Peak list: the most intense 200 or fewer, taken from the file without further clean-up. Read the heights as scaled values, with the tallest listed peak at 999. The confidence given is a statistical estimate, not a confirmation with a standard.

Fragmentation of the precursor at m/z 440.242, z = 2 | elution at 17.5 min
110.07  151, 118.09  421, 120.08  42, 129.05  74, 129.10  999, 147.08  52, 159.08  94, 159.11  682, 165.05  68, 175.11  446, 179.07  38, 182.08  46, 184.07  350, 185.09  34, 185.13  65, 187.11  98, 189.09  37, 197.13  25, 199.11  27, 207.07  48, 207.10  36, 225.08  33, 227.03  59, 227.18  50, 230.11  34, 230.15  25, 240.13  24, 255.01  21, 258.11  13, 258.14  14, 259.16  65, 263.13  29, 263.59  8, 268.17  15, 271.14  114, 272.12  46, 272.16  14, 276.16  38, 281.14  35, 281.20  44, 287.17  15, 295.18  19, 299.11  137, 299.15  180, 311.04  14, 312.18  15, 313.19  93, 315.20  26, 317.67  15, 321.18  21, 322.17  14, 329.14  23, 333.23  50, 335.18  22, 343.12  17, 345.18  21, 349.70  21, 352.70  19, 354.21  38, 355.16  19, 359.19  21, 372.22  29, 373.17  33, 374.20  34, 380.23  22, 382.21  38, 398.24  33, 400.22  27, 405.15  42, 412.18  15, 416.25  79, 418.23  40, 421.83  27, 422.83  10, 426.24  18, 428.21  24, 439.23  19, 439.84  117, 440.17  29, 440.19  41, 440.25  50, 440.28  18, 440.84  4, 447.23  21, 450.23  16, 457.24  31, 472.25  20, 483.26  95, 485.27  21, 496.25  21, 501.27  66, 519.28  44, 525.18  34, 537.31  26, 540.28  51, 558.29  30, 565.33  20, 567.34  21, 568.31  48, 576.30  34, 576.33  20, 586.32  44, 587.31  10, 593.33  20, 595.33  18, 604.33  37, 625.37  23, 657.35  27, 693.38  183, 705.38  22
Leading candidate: SVKTSTTGV - 0.99
Theoretical neutral mass: 878.4709 Da; Backbone bonds with an ion: 6 of 8; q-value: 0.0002; Species: Homo sapiens; Precursor neutral mass: 878.469 Da
Peak annotations: 159.11 (a_2); 175.11 (y_2); 118.09 (y_1); 693.38 (y_7); 187.11 (b_2); 416.25 (b_4); 586.32 (b_6-H2O); 418.23 (KTST internal); 276.16 (y_3); 604.33 (b_6); 398.24 (b_4-H2O); 315.20 (b_3); 705.38 (b_7); 359.19 (y_4-H2O); 485.27 (b_5-H2O); 576.33 (a_6); 258.14 (y_3-H2O)

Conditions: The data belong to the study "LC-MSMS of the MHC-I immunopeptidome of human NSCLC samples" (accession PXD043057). Taxonomy: Homo sapiens. Sample details: material: lung tumor tissue; clinical group: non-small cell lung carcinoma; extract: MHC class I immunoprecipitation (W6/32), eluted peptides. Note that the peptides were measured with no protease digestion. The instrument was orbitrap.